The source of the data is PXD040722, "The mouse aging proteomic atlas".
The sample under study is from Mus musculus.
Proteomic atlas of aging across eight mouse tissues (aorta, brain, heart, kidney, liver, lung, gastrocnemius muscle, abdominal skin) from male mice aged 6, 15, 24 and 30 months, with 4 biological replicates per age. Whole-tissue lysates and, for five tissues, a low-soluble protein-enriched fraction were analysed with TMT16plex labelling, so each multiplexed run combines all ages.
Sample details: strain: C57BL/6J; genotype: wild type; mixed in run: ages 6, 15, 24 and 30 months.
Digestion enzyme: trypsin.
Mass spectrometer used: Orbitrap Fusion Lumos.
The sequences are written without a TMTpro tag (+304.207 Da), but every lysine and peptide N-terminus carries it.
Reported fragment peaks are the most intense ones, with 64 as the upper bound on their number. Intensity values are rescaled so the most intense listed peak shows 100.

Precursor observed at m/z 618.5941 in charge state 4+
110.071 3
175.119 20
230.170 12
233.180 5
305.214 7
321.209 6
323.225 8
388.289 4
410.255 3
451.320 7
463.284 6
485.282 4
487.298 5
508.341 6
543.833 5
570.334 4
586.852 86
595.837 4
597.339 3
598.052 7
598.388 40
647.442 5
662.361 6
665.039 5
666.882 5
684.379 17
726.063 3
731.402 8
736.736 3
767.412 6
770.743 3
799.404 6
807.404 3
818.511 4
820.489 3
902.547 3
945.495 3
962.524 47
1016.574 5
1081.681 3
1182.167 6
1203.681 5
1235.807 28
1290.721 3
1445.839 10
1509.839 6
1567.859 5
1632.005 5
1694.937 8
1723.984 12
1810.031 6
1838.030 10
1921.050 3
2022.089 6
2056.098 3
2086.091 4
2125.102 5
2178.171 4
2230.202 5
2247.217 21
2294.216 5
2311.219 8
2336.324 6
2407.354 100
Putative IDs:
  RETGVDLTKDNM(+15.99)ALQR 0.90
Mods: oxidation on M12
Molecular formula: C91[13C]14H181N27[15N]4O34S
Monoisotopic mass: 2470.3459 Da
Precursor error: +0.6 ppm
Backbone bonds with an ion: 6 of 15
Protein's organism: Mus musculus
Order not fixed by the main ion series: R1-D6, L7-D10, L14-Q15
Ion assignments:
962.524  b6+
175.119  y1+
684.379  y6-CH4SO+
1723.984  b10+
1445.839  y10-CH4SO+
1838.030  b11+
731.402  b4-NH3+
305.214  cleaved tag
799.404  y7-CH4SO+
1509.839  y10+
662.361  b12+++
1810.031  a11+
487.298  y4+
570.334  y5-CH4SO+
2056.098  b13+
945.495  b6-NH3+